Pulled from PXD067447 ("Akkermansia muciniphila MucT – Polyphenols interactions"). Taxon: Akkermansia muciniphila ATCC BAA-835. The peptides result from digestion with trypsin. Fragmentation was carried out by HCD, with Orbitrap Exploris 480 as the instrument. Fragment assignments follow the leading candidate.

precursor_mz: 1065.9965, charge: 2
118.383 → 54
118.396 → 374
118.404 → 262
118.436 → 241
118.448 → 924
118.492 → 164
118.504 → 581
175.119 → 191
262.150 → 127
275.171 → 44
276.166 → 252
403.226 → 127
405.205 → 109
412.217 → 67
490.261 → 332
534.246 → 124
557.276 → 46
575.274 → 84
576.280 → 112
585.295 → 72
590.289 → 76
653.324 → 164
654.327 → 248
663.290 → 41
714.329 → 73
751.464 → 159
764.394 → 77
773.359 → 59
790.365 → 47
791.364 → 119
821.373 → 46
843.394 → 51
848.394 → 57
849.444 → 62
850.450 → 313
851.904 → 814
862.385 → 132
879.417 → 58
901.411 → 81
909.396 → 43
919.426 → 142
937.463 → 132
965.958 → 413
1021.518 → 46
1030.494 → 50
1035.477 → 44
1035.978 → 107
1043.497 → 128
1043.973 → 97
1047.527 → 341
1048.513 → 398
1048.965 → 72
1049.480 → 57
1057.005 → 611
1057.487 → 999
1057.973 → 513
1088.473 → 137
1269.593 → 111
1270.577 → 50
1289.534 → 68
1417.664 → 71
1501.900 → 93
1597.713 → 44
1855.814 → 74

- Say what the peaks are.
  - 175.119: y1
- 276.166: y2
- 405.205: y3
- 534.246: y4
- 585.295: b5
- 663.290: y5
- 714.329: b6
- 790.365: b14-H2O^2+
- 843.394: y14-NH3^2+
- 851.904: y14^2+
- 862.385: y7
- 909.396: y15^2+
- 919.426: b16-H2O^2+
- 965.958: y16^2+
- 1030.494: y17^2+
- 1043.497: b9
- 1057.005: p-H2O^2+
- 1057.487: p-NH3^2+
- 1088.473: y9
- 1269.593: b11
- 1289.534: y11
- 1417.664: y12
- 1597.713: b14
- 1855.814: b16

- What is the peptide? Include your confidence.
  AEIDREKSNPEQAEEETR, confident

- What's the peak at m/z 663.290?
  m/z 663.290, ion y5, the last 5 residues (EEETR), charge 1+.

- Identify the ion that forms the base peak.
  The peak at m/z 1057.487 comes from p-NH3^2+, that is, the whole peptide after loss of ammonia.

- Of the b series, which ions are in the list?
  b5, b6, b9, b11, b14 and b16.